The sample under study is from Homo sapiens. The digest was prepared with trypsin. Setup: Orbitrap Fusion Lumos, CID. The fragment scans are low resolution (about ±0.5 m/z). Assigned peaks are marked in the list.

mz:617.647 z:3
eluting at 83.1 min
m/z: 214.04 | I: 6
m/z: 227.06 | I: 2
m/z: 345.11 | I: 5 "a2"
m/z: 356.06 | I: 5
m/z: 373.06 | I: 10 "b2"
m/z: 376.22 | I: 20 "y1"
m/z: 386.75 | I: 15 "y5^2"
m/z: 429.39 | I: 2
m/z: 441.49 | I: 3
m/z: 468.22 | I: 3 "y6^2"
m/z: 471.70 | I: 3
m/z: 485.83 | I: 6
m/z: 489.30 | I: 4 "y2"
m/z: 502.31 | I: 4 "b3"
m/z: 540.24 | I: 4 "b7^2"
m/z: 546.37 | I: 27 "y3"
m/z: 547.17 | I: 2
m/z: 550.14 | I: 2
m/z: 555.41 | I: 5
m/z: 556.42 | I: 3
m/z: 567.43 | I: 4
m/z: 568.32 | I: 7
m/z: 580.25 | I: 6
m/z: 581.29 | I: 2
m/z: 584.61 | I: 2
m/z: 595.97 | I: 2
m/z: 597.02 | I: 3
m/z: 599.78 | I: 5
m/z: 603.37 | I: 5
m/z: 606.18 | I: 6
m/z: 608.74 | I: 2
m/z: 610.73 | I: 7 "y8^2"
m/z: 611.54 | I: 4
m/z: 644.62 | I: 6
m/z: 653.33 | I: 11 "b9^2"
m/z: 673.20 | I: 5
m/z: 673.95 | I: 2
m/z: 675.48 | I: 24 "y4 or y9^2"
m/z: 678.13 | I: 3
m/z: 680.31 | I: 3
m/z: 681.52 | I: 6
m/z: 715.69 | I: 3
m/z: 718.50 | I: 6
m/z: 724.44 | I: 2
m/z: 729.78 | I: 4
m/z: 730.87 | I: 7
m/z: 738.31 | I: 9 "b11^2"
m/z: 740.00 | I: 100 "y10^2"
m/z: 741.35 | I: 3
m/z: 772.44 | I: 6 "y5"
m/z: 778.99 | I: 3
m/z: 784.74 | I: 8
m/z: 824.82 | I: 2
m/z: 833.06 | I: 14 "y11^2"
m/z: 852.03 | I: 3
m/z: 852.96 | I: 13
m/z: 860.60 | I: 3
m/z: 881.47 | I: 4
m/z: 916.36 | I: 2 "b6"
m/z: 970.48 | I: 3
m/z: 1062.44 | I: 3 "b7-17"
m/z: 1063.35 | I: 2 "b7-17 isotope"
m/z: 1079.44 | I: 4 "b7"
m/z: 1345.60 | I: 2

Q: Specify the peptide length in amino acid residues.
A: 12 residues long.

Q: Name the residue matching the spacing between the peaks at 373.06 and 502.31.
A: The gap equals 129.25 and corresponds to glutamate (E), which has a residue mass of 129.04.

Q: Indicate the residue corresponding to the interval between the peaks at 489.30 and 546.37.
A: The distance between the peaks is 57.07, which fits the residue mass of glycine (G), 57.02.

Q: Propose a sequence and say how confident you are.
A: WWEEERYPEGIK(tmt)
Probability correct: 99%

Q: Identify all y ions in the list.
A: y1, y2, y3, y5, y6, y8, y10 and y11.

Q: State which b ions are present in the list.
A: b2, b3, b6, b7, b9 and b11.

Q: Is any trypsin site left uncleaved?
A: The missed-cleavage count is 1, with no cut after R6.

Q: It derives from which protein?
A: DNA topoisomerase 1 (TOP1, P11387), residues 205 to 216.